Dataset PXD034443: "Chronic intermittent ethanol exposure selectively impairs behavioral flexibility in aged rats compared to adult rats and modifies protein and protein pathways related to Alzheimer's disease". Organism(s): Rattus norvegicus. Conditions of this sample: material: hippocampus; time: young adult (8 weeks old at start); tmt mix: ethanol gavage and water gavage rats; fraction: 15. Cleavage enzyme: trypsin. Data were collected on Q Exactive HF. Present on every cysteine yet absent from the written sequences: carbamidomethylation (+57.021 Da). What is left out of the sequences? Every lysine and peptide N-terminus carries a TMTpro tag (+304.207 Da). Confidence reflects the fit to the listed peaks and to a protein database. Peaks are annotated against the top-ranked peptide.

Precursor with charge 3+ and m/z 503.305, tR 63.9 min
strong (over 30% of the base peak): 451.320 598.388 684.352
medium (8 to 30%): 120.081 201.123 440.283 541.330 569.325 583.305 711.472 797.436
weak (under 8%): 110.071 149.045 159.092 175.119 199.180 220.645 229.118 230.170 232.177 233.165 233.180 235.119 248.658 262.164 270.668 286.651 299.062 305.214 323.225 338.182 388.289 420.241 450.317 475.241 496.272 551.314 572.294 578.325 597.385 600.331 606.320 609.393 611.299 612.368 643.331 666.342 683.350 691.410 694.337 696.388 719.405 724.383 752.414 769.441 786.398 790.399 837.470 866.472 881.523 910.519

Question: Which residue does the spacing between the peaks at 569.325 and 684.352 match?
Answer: Peak-to-peak difference 115.027; matches aspartate (D), residue mass 115.027.

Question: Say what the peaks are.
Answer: y1 = 451.32, y2 = 598.39, y3 = 711.47, b2 = 569.33, b3 = 684.35, b4 = 797.44, b5 = 910.52, b2-H2O = 551.31, b3-H2O = 666.34, a2 = 541.33, a4 = 769.44, int(DL-CO) = 201.12, int(DL) = 229.12, imm(F) = 120.08, cleaved tag = 305.21

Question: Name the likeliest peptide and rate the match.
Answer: TYDLLFK, high
Looks chimeric with: DWLFAPHYR, charge 3, m/z 503.60; its peaks: y1 = 175.12, y2 = 338.18, y3 = 475.24, y4 = 572.29, b2 = 606.32, y5 = 643.33, b3 = 719.41, y6 = 790.40, b4 = 866.47